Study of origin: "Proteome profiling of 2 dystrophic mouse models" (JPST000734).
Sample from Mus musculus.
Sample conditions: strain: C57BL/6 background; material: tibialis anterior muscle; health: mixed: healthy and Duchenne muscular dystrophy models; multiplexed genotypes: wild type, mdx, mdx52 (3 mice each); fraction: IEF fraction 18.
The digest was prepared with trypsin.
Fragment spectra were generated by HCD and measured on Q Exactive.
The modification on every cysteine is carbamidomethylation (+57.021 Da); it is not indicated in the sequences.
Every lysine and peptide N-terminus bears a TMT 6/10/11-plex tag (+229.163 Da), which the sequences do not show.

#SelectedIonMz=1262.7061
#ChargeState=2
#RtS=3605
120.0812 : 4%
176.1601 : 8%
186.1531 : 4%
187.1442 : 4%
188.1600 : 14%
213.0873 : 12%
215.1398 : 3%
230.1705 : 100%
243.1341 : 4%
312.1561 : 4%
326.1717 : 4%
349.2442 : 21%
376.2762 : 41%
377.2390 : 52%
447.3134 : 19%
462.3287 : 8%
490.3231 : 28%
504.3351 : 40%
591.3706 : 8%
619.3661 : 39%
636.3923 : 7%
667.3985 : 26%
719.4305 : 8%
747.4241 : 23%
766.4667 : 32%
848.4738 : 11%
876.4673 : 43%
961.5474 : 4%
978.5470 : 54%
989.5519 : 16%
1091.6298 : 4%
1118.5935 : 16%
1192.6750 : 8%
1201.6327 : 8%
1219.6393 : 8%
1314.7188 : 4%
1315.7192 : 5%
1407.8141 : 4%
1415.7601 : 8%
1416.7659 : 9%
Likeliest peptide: FLEQELETITIPDVYGAK - 99%
Error: +3.9 ppm
Share of listed intensity explained: 94%
Species: Mus musculus
Measured neutral mass: 2523.398 Da
Order not shown by the fragments: P12-D13
Explained peaks:
120.0812	Imm-F
187.1442	internal-TI-CO
213.0873	internal-PD
215.1398	internal-TI
230.1705	whole tag
243.1341	internal-LE
312.1561	internal-PDV
326.1717	internal-IPD
349.2442	a1
376.2762	y1
377.2390	b1
447.3134	y2
462.3287	a2
490.3231	b2
504.3351	y3
591.3706	a3
619.3661	b3
667.3985	y4
719.4305	a4
747.4241	b4
766.4667	y5
848.4738	a5
876.4673	b5
978.5470	y7
989.5519	b6
1091.6298	y8
1118.5935	b7
1192.6750	y9
1201.6327	b8-H2O
1219.6393	b8
1314.7188	b9-H2O
1315.7192	b9-H2O 13C
1415.7601	b10-H2O
1416.7659	b10-H2O 13C